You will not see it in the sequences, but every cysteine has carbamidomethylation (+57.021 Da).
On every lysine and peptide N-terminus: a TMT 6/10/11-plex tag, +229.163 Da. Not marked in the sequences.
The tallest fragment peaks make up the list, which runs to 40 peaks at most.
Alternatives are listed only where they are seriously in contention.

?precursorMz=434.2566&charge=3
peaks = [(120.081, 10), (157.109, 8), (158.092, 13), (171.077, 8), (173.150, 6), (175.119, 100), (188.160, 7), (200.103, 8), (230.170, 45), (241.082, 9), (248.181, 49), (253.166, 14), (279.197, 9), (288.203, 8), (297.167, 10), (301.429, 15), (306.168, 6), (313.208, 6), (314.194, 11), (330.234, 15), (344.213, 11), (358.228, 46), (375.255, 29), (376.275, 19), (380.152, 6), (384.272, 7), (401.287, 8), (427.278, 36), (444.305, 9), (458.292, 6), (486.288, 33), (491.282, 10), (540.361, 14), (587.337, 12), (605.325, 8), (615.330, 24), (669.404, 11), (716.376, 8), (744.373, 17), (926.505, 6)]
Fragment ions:
175.119	y1+
444.305	y3+
279.197	y4++
358.228	b1+
486.288	b2+
615.330	b3+
744.373	b4+
157.109	y1-H2O+
158.092	y1-NH3+
313.208	y2-H2O+
314.194	y2-NH3+
427.278	y3-NH3+
540.361	y4-NH3+
669.404	y5-NH3+
926.505	y7-NH3+
330.234	a1+
458.292	a2+
587.337	a3+
716.376	a4+
230.170	intact tag
ID: QQEEILRR, 0.99
PTMs: only the fixed ones; Formula: C52[13C]4H98N17[15N]O17; Precursor mass error: +1.4 ppm; Matched intensity: 63%; Cleavages seen: 6 of 7; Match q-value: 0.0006; Protein match: GRB10-interacting GYF protein 2 (Gigyf2, Q6Y7W8); Taxon: Mus musculus; Neutral mass: 1299.748 Da; Order not shown by the fragments: L6-R7

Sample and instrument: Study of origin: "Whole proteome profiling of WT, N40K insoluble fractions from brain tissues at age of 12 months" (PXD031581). Origin (species): Mus musculus. Conditions of this sample: run type: fraction series; material: hippocampus; time: 12 months of age; extract: RIPA-insoluble fraction (8 M urea, 2% SDS); tmt mix: wild type and N40K transgenic; fraction: 25. Digest: trypsin. Acquisition: HCD on Q Exactive HF.